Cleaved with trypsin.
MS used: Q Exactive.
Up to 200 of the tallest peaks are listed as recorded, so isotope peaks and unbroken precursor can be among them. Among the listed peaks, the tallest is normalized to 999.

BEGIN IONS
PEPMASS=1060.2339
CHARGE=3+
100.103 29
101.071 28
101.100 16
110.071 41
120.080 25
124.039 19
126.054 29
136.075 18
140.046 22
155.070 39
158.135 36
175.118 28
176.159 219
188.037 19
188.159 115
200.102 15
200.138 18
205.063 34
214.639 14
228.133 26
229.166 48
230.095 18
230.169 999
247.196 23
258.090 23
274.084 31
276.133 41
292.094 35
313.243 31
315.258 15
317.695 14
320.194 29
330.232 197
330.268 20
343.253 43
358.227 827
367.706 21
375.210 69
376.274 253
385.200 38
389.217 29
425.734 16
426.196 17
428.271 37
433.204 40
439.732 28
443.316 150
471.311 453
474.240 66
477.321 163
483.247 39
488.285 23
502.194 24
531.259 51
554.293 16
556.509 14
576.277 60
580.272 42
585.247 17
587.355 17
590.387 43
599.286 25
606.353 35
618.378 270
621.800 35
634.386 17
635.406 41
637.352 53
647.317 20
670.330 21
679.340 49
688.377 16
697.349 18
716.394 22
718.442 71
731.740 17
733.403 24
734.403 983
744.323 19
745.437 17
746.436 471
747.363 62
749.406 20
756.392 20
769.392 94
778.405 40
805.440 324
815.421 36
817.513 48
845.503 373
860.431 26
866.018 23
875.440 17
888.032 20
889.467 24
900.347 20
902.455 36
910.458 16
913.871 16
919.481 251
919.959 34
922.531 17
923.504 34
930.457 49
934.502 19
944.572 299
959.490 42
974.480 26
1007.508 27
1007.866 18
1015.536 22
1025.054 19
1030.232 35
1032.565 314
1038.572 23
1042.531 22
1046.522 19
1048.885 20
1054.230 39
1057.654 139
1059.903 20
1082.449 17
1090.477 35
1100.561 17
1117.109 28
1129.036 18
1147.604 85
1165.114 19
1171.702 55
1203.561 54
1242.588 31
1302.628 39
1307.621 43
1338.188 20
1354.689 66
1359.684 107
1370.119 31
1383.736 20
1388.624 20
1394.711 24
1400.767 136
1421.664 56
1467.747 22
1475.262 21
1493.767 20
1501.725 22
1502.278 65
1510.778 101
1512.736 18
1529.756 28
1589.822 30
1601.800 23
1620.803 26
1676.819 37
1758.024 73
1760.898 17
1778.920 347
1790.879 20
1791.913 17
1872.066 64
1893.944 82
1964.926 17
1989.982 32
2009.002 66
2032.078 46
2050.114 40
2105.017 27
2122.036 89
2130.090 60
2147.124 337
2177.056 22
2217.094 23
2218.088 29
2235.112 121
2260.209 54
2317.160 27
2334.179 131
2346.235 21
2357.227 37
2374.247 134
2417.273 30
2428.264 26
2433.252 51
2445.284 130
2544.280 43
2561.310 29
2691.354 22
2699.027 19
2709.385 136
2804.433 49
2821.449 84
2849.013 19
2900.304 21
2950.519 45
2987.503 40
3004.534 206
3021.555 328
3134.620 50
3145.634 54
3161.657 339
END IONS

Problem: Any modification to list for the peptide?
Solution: Yes, list a TMT 6/10/11-plex tag on the N-terminus, a TMT 6/10/11-plex tag on K11, carbamidomethylation on C13, carbamidomethylation on C19 and a TMT 6/10/11-plex tag on K21.

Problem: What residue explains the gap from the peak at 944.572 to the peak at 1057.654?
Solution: Gap 113.082: leucine or isoleucine (L/I), residue mass 113.084.

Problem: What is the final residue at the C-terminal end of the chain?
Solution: Lysine (K).

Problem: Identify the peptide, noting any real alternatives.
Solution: (tmt)-QIFQVVLNNDK(tmt)NC(cam)DINAPC(cam)TK(tmt)
Confidence: 99%

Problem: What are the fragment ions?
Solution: 101.071 immonium Q, 120.080 immonium F, 200.138 internal-QV-CO, 228.133 internal-QV, 230.095 internal-PC(cam)-CO, 230.169 whole tag, 258.090 internal-PC(cam), 276.133 internal-FQ, 330.232 a1, 358.227 b1, 367.706 y4^2, 376.274 y1, 389.217 internal-IFQ, 443.316 a2, 471.311 b2, 477.321 y2, 488.285 internal-IFQV, 590.387 a3, 618.378 b3, 637.352 y3, 716.394 y4-H2O, 718.442 a4, 734.403 y4, 746.436 b4, 747.363 internal-DK(tmt)NC(cam), 805.440 y5, 817.513 a5, 845.503 b5, 902.455 y6-NH3, 919.481 y6, 944.572 b6, 1015.536 y7-NH3, 1032.565 y7, 1054.230 p-H2O^3, 1057.654 b7, 1171.702 b8, 1307.621 y9, 1354.689 y19^2, 1383.736 b10-NH3, 1400.767 b10, 1421.664 y10, 1758.024 b11, 1760.898 y11-H2O, 1778.920 y11, 1872.066 b12, 1893.944 y12, 1989.982 y13-H2O, 2032.078 b13, 2105.017 y14-NH3, 2122.036 y14, 2130.090 b14-NH3, 2147.124 b14, 2217.094 y15-H2O, 2218.088 y15-H2O M+1, 2235.112 y15, 2260.209 b15, 2317.160 y16-NH3, 2334.179 y16, 2357.227 b16-NH3, 2374.247 b16, 2417.273 a17, 2428.264 b17-NH3, 2433.252 y17, 2445.284 b17, 2544.280 y18-NH3, 2561.310 y18, 2691.354 y19-NH3, 2804.433 y20-NH3, 2821.449 y20

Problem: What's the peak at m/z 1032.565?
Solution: For m/z 1032.565, the assignment is y7: the last 7 residues (INAPCTK), charge 1+.

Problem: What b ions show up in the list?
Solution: b1, b2, b3, b4, b5, b6, b7, b8, b10, b11, b12, b13, b14, b15, b16 and b17.

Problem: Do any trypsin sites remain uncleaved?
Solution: Cleavage did not occur after K11; the total is 1.

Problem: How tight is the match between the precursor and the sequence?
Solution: -2.7 ppm, based on a calculated m/z of 1060.2367.